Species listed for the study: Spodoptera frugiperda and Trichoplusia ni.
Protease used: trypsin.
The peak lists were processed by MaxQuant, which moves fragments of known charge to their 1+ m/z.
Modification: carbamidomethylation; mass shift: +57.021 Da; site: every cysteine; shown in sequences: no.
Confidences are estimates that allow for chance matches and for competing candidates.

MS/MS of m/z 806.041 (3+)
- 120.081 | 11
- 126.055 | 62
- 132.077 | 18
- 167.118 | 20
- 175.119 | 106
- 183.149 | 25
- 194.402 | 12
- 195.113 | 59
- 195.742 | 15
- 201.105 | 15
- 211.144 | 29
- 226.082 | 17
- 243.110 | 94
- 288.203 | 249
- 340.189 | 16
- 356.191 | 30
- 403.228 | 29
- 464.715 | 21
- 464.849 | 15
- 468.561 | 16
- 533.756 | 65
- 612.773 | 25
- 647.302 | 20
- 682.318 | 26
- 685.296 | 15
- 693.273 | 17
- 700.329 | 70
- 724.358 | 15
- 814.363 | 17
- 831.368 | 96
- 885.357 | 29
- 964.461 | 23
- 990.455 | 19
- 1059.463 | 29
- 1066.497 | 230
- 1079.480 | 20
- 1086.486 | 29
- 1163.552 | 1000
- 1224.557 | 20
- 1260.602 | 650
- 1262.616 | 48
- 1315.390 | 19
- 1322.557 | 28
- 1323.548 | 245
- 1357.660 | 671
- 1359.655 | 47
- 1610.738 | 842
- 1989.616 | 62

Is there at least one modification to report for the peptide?
No.

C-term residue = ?
Arginine, R.

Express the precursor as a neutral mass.
In daltons, 2415.101, from (m/z − 1.00728) × 3.

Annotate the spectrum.
175.12: y1 +R, 403.23: y3 +LD, 724.36: y6 +FSS, 1066.50: y9 +PMN, 533.76: y9^2, 1163.55: y10 +P, 1260.60: y11 +P, 1357.66: y12 +P, 243.11: b2 +NQ, 356.19: b3 +L, 700.33: b7, 831.37: b8 +M, 1059.46: b10 +PM, 226.08: b2-17, 682.32: b7-18, 167.12: int. PP-28, 195.11: int. PP, 120.08: imm. F

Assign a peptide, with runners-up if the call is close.
NQLGTGEMPMPPPPMNFSSLDR (0.98)

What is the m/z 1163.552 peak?
m/z 1163.552: y10, the last 10 residues (PPMNFSSLDR), charge 1+.